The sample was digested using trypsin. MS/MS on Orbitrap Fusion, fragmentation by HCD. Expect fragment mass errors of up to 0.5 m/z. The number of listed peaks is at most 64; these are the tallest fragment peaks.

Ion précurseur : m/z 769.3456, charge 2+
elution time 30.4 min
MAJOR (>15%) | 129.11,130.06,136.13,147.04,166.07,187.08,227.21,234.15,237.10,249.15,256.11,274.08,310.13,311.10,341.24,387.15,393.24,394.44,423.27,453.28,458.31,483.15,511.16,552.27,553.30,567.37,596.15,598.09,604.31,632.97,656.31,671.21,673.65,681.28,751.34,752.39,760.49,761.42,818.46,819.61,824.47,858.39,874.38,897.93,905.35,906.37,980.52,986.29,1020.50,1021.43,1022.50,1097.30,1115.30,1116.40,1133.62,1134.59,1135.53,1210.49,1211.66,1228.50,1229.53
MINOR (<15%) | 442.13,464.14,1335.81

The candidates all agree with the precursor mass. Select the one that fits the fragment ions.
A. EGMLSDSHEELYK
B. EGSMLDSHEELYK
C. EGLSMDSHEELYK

Final answer: B, EGSMLDSHEELYK.

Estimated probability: 99%
Fragment annotation:
147.04 y1
310.13 y2
423.27 y3
552.27 y4
681.28 y5
818.46 y6
905.35 y7
453.28 y7++
1020.50 y8
1133.62 y9
567.37 y9++
632.97 y10++
187.08 b2
274.08 b3
986.29 b9
1115.30 b10
1228.50 b11
129.11 y1-H2O
256.11 b3-H2O
387.15 b4-H2O
1097.30 b10-H2O
1210.49 b11-H2O
760.49 precursor-H2O++
136.13 imm(Y)
906.37 y7 M+1
1021.43 y8 M+1
1134.59 y9 M+1
1211.66 b11-H2O M+1